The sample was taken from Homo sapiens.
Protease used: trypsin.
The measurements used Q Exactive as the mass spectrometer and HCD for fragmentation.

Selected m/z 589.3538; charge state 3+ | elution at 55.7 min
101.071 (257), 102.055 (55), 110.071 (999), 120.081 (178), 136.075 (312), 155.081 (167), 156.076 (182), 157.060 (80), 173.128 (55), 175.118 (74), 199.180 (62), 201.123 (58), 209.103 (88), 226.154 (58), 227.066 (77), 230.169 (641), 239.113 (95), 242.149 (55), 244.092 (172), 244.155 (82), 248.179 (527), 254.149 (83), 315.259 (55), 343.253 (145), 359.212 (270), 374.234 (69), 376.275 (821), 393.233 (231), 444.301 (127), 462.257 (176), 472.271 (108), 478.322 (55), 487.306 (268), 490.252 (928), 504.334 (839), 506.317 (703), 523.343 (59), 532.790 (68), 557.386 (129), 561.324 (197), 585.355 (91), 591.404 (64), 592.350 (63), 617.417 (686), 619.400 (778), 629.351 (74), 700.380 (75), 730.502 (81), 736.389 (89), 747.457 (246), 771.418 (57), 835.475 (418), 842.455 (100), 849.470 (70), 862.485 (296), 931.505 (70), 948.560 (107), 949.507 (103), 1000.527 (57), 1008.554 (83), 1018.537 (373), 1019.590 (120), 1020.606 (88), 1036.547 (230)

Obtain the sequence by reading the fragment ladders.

With a charge of 3+, the precursor at m/z 589.3538 amounts to 1765.040 Da as a neutral molecule.

y series from the C-terminal end, starting value H2O + H+ (19.018):
y1 376.275: +357.257 = K(+229.16)
y2 504.334: +128.059 = Q
y3 617.417: +113.083 = L/I
y4 730.502: +113.085 = L/I
y ion 1019.590: +289.088 = possibly C(+57.02) + E (order not shown)
From the final y ion to the full peptide (MH+): 746.46 = possibly C(+57.02) + K(+229.16), after taking off the terminal +229.16 (order not shown)

b-ion ladder, read starting at the N-terminus, from a single proton (1.007):
b1 393.233: +392.226 = Y with the terminal +229.16
b2 506.317: +113.084 = L/I
b3 619.400: +113.083 = L/I
b4 747.457: +128.057 = Q
b5 862.485: +115.028 = D
b7 1036.547: +174.062 = tentatively S + S

Partial sequence: (+229.16)-YLLQD{174.062}LLQK(+229.16). L stands for leucine or isoleucine, which have the same mass.

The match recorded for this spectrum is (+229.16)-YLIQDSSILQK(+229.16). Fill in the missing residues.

174.062: SS, 174.064 by calculation
Calculated mass 1765.039 Da; observed 1765.040 Da.

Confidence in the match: 99%
Matched peaks:
immonium Q	101.071
immonium Y	136.075
internal-SI-CO	173.128
internal-SI	201.123
whole tag	230.169
internal-IQ	242.149
internal-QD	244.092
y2-NH3^2+	244.155
y1	376.275
b1	393.233
a2	478.322
y2-NH3	487.306
y2	504.334
b2	506.317
a3	591.404
y3	617.417
b3	619.400
y4	730.502
b4	747.457
b5	862.485
b6-H2O	931.505
a7	1008.554
b7-H2O	1018.537
y7	1019.590
b7	1036.547